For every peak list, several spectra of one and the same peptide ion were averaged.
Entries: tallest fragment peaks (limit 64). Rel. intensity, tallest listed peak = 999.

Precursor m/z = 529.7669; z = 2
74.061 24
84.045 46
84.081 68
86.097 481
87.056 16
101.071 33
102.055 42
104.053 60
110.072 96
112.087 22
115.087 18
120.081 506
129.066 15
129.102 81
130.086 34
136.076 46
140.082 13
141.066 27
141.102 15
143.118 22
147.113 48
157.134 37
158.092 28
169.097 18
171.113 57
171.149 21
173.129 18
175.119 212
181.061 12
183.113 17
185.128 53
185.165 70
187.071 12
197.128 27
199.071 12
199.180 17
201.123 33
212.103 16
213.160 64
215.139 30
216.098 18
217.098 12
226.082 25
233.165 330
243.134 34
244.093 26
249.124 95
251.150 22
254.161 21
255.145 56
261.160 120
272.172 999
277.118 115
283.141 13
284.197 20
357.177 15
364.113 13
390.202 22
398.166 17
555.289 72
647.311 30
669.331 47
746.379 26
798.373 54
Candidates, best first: {"FLENPADPR": "99%"}
PTMs: none | Formula: C47H71N13O15 | Calculated monoisotopic mass: 1057.5193 Da | Explained intensity: 71% | Bonds covered: 5 of 8 | Stretches of unproven order: F1-L2, P5-D7
Assigned peaks: 272.17 = y2 | 120.08 = F immonium | 86.10 = L/I immonium | 233.17 = a2 | 175.12 = y1 | 261.16 = b2 | 555.29 = y5 | 255.15 = y2-NH3 | 798.37 = y7 | 669.33 = y6 | 84.05 = E-H2O immonium | 102.06 = E immonium | 243.13 = internal LE | 215.14 = internal LE-CO | 158.09 = y1-NH3 | 244.09 = internal EN | 226.08 = internal EN-H2O | 112.09 = R-NH3 immonium | 390.20 = b3 | 254.16 = y2-H2O | 169.10 = internal PA | 216.10 = internal EN-CO | 398.17 = internal NPAD | 212.10 = internal NP | 87.06 = N immonium | 141.10 = internal PA-CO | 357.18 = internal LEN | 283.14 = internal NPA | 187.07 = internal AD

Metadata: Biological source: Escherichia coli. Fragmentation used: HCD.